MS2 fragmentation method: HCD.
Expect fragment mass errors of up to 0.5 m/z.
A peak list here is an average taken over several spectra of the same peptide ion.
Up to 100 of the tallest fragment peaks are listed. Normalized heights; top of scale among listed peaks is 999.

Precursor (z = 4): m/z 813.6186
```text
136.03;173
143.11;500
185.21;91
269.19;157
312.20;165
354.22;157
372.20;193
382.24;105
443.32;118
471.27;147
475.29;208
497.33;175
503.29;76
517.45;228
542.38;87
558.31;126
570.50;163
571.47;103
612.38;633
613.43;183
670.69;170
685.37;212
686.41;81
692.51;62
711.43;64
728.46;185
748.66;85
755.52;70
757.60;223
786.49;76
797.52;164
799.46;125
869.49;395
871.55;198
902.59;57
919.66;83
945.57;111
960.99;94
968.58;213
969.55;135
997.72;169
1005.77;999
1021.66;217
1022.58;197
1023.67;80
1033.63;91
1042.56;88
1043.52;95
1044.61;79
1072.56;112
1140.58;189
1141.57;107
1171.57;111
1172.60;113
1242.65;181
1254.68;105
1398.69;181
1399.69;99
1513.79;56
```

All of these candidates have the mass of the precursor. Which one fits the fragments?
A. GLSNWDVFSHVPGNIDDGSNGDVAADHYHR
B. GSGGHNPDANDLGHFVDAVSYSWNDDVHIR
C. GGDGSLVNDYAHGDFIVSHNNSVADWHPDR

A fits best. Count of matched b and y ions: 21 for A, 6 for B and 5 for C.

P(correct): 99%
Identified fragments: 136.03 is imm(Y); 143.11 is a2; 312.20 is y2; 354.22 is b4-H2O; 372.20 is b4; 475.29 is y3; 542.38 is y9^2; 558.31 is b5; 612.38 is y4; 613.43 is y4+i; 670.69 is y19^3 or b12^2; 755.52 is b7-NH3; 757.60 is y14^2; 869.49 is y7; 871.55 is y16^2; 902.59 is b8-NH3; 960.99 is y26^3; 968.58 is y8; 969.55 is y8+i; 1005.77 is y19^2; 1140.58 is y10; 1141.57 is y10+i; 1242.65 is b11; 1254.68 is y11; 1398.69 is y13; 1399.69 is y13+i; 1513.79 is y14